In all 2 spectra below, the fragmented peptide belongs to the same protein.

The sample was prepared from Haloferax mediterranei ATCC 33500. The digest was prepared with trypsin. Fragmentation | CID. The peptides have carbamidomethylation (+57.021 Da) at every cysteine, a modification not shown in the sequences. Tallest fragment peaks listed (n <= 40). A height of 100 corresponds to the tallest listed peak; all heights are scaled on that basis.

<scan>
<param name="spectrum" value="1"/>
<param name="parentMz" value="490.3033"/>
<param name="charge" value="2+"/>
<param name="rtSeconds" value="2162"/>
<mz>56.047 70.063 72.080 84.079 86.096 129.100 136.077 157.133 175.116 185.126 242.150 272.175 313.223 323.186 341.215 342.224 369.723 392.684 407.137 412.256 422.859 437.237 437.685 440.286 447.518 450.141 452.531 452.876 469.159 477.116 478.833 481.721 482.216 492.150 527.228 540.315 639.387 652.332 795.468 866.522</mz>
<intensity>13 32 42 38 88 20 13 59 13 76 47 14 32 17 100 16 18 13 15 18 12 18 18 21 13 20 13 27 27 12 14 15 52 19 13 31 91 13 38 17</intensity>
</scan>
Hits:
* LAGVVGAAPPK (prob. 0.99)
Peak assignments:
b4	341.215
b8	639.387
L/I immonium	86.096
b2	185.126
a2	157.133
b3	242.150
V immonium	72.080
y9	795.468
a4	313.223
P immonium	70.063
y6	540.315
b5	440.286
y4	412.256
y8²⁺	369.723
y10	866.522

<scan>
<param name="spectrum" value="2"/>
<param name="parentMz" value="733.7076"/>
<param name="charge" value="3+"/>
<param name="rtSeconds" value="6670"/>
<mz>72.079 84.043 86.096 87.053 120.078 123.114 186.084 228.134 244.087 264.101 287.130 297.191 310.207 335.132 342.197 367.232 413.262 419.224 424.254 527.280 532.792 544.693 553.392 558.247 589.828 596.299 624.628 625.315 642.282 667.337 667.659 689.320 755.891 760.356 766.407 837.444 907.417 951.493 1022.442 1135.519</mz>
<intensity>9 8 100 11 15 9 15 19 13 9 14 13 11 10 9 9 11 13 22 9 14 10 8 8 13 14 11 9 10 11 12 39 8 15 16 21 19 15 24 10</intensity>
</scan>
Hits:
* NPIVGDAVANLLDFAGNDVER (prob. 0.98)
Peak assignments:
L/I immonium	86.096
y6	689.320
y9	1022.442
b4	424.254
b9	837.444
int(NL)	228.134
y8	907.417
b8	766.407
F immonium	120.078
b10	951.493
y7	760.356
b6	596.299
y2-NH3	287.130
a3	297.191
b7	667.337
y10	1135.519
int(PIVG)	367.232
V immonium	72.079

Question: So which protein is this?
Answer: Arginine--tRNA ligase (argS, I3R1D8).

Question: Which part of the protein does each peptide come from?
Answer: LAGVVGAAPPK (48-58), NPIVGDAVANLLDFAGNDVER (137-157).

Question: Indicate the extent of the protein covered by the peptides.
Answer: The coverage comes to 32 of 587 residues, or 5%.